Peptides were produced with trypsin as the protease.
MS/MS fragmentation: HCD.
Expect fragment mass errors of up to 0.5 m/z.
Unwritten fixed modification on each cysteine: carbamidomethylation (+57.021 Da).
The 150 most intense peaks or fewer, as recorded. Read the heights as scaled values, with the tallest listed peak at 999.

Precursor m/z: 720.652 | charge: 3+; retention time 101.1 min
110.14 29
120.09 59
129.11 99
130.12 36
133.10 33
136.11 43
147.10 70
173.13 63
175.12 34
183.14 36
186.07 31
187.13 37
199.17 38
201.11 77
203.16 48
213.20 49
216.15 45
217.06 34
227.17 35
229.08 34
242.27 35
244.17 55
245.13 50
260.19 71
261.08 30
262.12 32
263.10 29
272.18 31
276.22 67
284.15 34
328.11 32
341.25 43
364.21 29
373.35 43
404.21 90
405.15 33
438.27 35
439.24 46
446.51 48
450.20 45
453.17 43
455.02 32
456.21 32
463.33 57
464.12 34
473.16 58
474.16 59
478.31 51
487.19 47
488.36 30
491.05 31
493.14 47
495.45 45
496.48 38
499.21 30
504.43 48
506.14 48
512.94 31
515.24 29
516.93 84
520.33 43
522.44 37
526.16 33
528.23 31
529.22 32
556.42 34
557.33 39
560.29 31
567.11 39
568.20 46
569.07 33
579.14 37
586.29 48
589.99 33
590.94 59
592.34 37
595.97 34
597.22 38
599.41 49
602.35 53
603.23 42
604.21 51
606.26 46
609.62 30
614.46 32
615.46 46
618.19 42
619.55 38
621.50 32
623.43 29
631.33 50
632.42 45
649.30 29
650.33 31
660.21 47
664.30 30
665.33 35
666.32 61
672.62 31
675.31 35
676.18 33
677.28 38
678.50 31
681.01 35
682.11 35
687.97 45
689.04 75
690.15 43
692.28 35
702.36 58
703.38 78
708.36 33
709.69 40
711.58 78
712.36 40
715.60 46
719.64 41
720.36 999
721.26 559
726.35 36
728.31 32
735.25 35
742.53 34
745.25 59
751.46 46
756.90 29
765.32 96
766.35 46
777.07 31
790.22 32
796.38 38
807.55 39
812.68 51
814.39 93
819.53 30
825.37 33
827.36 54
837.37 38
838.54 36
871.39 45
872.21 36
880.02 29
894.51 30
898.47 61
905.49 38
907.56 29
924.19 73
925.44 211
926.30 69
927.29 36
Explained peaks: y1 at 147.10; y2 at 260.19; y4 at 473.16; y5 at 602.35; y7 at 925.44; y8^2+ at 512.94; y11^2+ at 708.36; b2 at 276.22; b3 at 404.21; b5 at 631.33; b6 at 745.25; y1-H2O at 129.11; y6 or y12^2+ at 765.32; Imm-Y at 136.11; b3 M+1 at 405.15; y7 M+1 at 926.30
First choice: M[+15.9949]QQLNNM[+15.9949]DEVCYENVLK
Probability: 0.99
Modified residues: oxidation on M1 and oxidation on M7 | Theoretical neutral mass: 2158.9333 Da | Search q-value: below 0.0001 | Observed mass: 2158.934 Da | Residues whose order the peaks leave open: M1-Q2, L4-N5, M7-E9, C11-Y12, N14-V15